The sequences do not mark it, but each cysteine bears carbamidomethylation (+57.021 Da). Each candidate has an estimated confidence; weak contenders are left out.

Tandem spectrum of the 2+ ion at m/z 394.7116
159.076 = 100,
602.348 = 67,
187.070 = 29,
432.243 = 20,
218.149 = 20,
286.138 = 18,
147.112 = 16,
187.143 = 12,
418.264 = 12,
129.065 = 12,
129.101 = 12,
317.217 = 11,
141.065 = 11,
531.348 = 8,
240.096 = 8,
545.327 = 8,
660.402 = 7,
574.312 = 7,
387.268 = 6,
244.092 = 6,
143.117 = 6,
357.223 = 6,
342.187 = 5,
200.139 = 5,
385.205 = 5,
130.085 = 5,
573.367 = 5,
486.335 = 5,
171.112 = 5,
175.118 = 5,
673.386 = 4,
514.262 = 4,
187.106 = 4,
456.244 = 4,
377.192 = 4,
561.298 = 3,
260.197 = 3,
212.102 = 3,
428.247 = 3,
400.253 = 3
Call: DAGIDVAK (99%)
Error: +1.3 ppm | Explained intensity: 73% | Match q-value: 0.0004
Peak assignments: 129.065 = internal AG | 129.101 = y1-18 | 130.085 = y1-17 | 143.117 = internal GI-28 | 147.112 = y1 | 159.076 = a2 | 171.112 = internal GI | 187.070 = b2 | 200.139 = y2-18 | 218.149 = y2 | 244.092 = b3 | 286.138 = internal GID | 317.217 = y3 | 385.205 = internal GIDV | 432.243 = y4 | 545.327 = y5 | 602.348 = y6 | 673.386 = y7

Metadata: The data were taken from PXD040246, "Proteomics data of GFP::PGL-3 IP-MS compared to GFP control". Organism of origin: Caenorhabditis elegans. Experimental condition: material: embryos; treatment: heat stress (26 °C); extract: GFP-Trap immunoprecipitation. enzyme=trypsin. For these measurements the instrument was Orbitrap Exploris 480 and fragmentation was done by HCD.